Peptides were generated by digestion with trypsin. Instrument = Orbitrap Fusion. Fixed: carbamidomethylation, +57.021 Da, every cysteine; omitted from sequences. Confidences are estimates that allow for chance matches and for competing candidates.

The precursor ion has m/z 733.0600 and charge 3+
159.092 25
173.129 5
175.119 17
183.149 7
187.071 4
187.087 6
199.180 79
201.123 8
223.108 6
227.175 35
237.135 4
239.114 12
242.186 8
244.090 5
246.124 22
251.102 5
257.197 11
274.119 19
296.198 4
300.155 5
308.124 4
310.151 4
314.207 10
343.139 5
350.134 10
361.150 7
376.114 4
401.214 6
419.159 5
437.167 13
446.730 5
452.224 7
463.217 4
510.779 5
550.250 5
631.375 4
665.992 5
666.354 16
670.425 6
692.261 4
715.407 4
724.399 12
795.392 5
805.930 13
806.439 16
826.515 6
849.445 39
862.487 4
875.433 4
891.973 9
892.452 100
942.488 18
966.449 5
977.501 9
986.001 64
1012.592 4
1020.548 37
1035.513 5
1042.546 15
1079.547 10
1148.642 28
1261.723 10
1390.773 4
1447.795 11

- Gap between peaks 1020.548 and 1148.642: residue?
  Difference 128.094, in line with lysine (K) (residue mass 128.095).

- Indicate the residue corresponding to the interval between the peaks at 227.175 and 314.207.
  The gap equals 87.032 and corresponds to serine (S), which has a residue mass of 87.032.

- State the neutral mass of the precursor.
  2196.158 Da, calculated as (m/z − 1.00728) × 3.

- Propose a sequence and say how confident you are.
  1. ILSWSYGEIKKPETINYR (prob. 99%)

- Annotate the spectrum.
  159.092 = imm(W); 173.129 = internal LS-CO; 175.119 = y(1); 187.071 = internal GE; 199.180 = a(2); 201.123 = internal LS; 223.108 = internal SY-CO; 227.175 = b(2); 242.186 = internal IK; 246.124 = internal SW-CO; 251.102 = internal SY; 257.197 = internal KK; 274.119 = internal SW; 296.198 = b(3)-H2O; 300.155 = internal GEI; 308.124 = internal SYG; 314.207 = b(3); 343.139 = internal SWS-H2O; 350.134 = internal YGE; 361.150 = internal SWS; 437.167 = internal SYGE; 446.730 = y(7)++; 452.224 = y(3); 463.217 = internal YGEI; 510.779 = y(8)++; 666.354 = y(5); 724.399 = y(12)++; 795.392 = y(6); 805.930 = y(13)++; 806.439 = y(13)++ 13C; 849.445 = y(14)++; 875.433 = y(7)-NH3; 892.452 = y(7); 942.488 = y(15)++; 986.001 = y(16)++; 1020.548 = y(8); 1042.546 = y(17)++; 1148.642 = y(9); 1261.723 = y(10); 1390.773 = y(11); 1447.795 = y(12)

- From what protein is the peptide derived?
  DNA-directed RNA polymerase subunit beta' (rpoC, Q5LMQ6, Ruegeria pomeroyi), residues 32 to 49.

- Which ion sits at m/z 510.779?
  You are looking at y(8)++ at m/z 510.779, which corresponds to the last 8 residues (KPETINYR), charge 2+.